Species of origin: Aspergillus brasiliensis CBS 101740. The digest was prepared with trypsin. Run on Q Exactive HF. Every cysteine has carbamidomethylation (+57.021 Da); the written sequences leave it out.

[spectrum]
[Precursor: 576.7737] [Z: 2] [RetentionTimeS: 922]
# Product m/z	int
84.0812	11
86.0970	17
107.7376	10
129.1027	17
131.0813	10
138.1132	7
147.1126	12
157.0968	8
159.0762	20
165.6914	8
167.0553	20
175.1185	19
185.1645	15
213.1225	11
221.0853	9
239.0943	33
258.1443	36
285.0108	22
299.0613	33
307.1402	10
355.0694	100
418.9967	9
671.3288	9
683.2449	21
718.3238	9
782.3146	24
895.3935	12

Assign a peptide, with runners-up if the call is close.
SAVIVDNM(ox)CK
Match confidence: 0.99

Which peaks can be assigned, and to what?
y1 at 147.1126 | y2 at 307.1402 | y5 at 683.2449 | y6 at 782.3146 | y7 at 895.3935 | b2 at 159.0762 | b3 at 258.1443 | y1-18 at 129.1027 | a2 at 131.0813 | K-17 immonium at 84.0812 | L/I immonium at 86.0970

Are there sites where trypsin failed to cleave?
No, none.

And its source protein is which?
ABC transporter domain-containing protein (ASPBRDRAFT_29354, A0A1L9UKX1), residues 283 to 292.